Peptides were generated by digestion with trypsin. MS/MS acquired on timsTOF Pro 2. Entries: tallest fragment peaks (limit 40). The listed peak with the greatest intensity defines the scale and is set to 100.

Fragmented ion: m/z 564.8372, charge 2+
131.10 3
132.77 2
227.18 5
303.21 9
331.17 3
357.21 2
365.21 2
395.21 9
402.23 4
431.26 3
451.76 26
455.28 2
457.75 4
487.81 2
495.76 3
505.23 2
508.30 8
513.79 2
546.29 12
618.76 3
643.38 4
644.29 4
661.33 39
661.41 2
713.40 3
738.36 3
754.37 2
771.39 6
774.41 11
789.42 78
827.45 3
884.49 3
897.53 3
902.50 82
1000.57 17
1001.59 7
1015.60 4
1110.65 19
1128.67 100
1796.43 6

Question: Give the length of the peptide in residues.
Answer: The peptide is 10 residues long.

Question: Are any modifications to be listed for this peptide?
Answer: No.

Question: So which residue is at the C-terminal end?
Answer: R, that is, arginine.

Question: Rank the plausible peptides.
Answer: LLKLDVNASR (99%)

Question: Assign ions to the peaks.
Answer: 1128.67: precursor, 902.50: y8, 661.33: y6, 451.76: y8++, 546.29: y5, 774.41: y7, 508.30: y9++, 227.18: b2, 644.29: y6-NH3, 1015.60: y9, 884.49: y8-H2O, 331.17: y6++, 357.21: internal KLD